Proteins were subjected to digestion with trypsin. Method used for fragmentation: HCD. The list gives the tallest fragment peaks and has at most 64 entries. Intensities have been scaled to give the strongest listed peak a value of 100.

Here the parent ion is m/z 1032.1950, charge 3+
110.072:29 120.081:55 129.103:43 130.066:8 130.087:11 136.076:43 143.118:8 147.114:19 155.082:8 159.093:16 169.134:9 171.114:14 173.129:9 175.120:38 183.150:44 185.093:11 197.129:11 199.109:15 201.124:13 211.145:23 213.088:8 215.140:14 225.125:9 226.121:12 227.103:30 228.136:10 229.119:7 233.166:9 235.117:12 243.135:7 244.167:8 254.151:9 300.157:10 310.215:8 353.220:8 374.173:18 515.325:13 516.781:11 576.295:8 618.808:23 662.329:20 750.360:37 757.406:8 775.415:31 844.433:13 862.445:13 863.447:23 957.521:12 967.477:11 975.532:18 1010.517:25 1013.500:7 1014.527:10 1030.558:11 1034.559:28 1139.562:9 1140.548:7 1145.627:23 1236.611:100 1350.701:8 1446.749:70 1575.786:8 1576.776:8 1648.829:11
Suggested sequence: HPDAQIISLGIGDTTEPIPEFISSAMAQR
Confidence: probable, 90%
Chemical formula: C135H216N36O45S | Calculated monoisotopic mass: 3093.5441 Da | Error: +6.2 ppm | Matched intensity: 67% | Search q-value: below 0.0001
Annotated peaks: Imm-H = 110.072, Imm-F = 120.081, internal LG-28 = 143.118, internal LG = 171.114, internal IS-28 = 173.129, y1 = 175.120, internal PI-28 = 183.150, internal PD-28 = 185.093, internal EP-28 = 199.109, internal IS = 201.124, internal PI = 211.145, internal PD = 213.088, internal EP = 227.103, internal GIG = 228.136, b2 = 235.117, internal PEF = 374.173, b10(2+) = 516.781, y5 = 576.295, y11(2+) = 618.808, b6 = 662.329, y7 = 750.360, b7-18 = 757.406, b7 = 775.415, b8-18 = 844.433, b8 = 862.445, y8 = 863.447, b9-18 = 957.521, b9 = 975.532, y9 = 1010.517, y10 = 1139.562, y11 = 1236.611, y13 = 1446.749, y14 = 1575.786, y14 M+1 = 1576.776, b16 = 1648.829